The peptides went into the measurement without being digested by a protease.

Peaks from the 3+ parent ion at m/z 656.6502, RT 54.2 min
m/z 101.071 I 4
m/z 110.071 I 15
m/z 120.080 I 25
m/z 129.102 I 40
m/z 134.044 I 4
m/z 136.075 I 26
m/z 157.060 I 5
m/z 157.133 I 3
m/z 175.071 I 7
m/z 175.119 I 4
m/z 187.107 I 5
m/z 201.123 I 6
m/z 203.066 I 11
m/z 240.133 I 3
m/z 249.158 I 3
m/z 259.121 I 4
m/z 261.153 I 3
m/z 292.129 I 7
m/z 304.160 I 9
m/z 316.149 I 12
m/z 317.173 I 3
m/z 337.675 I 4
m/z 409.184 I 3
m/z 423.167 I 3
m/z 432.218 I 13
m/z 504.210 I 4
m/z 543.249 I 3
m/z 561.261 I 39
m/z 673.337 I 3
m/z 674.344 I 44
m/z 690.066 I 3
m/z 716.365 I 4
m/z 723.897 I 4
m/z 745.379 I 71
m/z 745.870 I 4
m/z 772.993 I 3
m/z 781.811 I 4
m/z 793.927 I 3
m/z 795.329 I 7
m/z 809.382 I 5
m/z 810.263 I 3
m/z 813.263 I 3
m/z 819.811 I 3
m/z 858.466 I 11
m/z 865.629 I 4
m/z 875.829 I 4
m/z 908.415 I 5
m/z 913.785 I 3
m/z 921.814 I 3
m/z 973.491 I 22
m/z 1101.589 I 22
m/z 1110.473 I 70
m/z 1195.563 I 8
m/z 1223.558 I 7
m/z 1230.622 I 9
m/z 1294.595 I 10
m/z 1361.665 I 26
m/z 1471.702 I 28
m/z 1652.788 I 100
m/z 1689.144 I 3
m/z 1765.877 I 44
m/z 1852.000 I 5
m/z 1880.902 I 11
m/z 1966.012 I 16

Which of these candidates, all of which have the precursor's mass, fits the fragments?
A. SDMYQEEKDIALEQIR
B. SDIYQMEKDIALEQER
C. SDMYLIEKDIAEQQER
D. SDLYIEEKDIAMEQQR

Best fit: B
Matched b and y ions stand at 4 for A, 20 for B, 6 for C and 7 for D.

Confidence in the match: confident, 99%
Peak annotations:
175.119 y1 +R
304.160 y2 +E
432.218 y3 +Q
561.261 y4 +E
674.344 y5 +L
337.675 y5++
745.379 y6 +A
858.466 y7 +I
973.491 y8 +D
1101.589 y9 +K
1230.622 y10 +E
1361.665 y11 +M
1652.788 y13 +YQ
1765.877 y14 +I
1880.902 y15 +D
203.066 b2 +SD
316.149 b3 +I
1110.473 b9
1223.558 b10 +I
1294.595 b11 +A
543.249 y4-H2O
175.071 a2
1195.563 a10
292.129 int(YQ)
423.167 int(YQM)
504.210 int(MEKD)
101.071 Q immonium
136.075 Y immonium